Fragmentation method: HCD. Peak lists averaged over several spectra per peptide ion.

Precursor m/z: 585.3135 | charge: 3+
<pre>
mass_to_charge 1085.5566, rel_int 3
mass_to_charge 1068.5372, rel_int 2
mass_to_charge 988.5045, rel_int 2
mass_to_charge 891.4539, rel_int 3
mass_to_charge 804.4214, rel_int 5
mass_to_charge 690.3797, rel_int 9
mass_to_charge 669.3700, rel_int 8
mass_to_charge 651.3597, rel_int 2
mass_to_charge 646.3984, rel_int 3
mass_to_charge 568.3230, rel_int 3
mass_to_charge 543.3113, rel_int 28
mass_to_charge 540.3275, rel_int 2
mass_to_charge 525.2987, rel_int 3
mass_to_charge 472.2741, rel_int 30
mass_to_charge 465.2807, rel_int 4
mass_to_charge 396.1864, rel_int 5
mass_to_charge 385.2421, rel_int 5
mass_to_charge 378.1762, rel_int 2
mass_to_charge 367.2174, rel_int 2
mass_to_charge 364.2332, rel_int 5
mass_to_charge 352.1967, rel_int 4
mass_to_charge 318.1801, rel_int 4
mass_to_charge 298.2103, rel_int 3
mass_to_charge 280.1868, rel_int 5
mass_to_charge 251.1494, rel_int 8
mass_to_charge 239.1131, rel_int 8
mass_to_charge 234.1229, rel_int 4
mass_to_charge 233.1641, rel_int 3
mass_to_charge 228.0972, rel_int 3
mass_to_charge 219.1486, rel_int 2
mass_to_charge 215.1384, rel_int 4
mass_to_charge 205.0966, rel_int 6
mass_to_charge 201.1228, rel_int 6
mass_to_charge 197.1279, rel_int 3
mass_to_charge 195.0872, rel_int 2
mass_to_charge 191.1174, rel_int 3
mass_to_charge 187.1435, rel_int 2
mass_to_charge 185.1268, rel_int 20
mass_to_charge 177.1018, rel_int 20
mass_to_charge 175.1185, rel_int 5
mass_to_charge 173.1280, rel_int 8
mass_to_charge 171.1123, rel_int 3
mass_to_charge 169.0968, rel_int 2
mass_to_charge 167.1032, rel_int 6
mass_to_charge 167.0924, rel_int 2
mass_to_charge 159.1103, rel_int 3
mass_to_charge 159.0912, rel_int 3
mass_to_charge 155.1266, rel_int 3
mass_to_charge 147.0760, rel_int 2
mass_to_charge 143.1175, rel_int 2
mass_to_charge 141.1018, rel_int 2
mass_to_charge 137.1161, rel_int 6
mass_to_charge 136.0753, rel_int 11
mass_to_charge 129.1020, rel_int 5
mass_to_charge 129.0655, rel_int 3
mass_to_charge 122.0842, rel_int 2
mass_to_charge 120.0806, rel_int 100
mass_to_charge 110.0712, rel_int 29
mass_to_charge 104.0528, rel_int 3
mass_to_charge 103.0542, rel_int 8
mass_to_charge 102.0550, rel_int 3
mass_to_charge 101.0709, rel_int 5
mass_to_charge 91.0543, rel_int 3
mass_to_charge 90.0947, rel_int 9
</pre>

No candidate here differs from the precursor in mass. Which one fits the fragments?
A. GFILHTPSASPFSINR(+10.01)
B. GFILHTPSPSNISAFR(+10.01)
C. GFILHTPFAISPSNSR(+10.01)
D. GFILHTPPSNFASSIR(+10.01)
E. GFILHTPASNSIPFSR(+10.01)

Answer: D
Tally of matched b and y ions: 7 for A, 8 for B, 7 for C, 14 for D and 7 for E.

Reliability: secure, 99%
Explained peaks:
- 110.0712: imm H
- 120.0806: imm F
- 173.1280: int(SI-CO)
- 177.1018: a(2)
- 185.1268: y(1)
- 201.1228: int(SI)
- 205.0966: b(2)
- 239.1131: int(HT)
- 251.1494: int(LH)
- 298.2103: y(2)
- 318.1801: b(3)
- 352.1967: int(LHT)
- 364.2332: int(ILH)
- 385.2421: y(3)
- 396.1864: int(PPSN)
- 465.2807: int(ILHT)
- 472.2741: y(4)
- 525.2987: y(5)-H2O
- 540.3275: a(5)
- 543.3113: y(5)
- 568.3230: b(5)
- 651.3597: b(6)-H2O
- 669.3700: b(6)
- 690.3797: y(6)
- 804.4214: y(7)
- 891.4539: y(8)
- 988.5045: y(9)
- 1068.5372: y(10)-NH3
- 1085.5566: y(10)